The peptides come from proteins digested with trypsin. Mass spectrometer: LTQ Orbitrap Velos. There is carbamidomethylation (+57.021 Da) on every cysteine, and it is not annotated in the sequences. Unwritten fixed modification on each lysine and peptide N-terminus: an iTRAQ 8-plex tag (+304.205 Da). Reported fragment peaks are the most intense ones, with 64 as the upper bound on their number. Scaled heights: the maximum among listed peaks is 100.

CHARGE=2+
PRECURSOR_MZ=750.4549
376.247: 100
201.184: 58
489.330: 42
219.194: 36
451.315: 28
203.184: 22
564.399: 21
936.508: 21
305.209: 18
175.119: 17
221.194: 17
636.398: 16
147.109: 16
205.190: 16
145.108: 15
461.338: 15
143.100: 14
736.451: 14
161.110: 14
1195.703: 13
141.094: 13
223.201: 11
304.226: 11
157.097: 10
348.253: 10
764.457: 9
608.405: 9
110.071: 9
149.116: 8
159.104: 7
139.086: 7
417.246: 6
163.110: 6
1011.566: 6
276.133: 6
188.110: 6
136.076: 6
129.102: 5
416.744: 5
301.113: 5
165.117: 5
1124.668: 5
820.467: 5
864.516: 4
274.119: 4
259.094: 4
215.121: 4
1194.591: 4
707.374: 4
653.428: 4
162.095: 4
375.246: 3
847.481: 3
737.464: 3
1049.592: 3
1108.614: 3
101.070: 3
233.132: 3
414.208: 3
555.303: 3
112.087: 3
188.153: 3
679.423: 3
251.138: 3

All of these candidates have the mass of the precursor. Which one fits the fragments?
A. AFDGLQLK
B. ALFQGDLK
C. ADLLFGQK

Answer: B

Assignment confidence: very strong
Peak annotations: 101.07 immonium Q | 276.13 int FQ | 301.11 int QGD | 305.21 intact tag | 348.25 a1 | 376.25 b1 | 451.32 y1 | 461.34 a2 | 489.33 b2 | 564.40 y2 | 608.41 a3 | 636.40 b3 | 679.42 y3 | 736.45 y4 | 764.46 b4 | 847.48 y5-NH3 | 864.52 y5 | 936.51 b6 | 1011.57 y6 | 1049.59 b7 | 1124.67 y7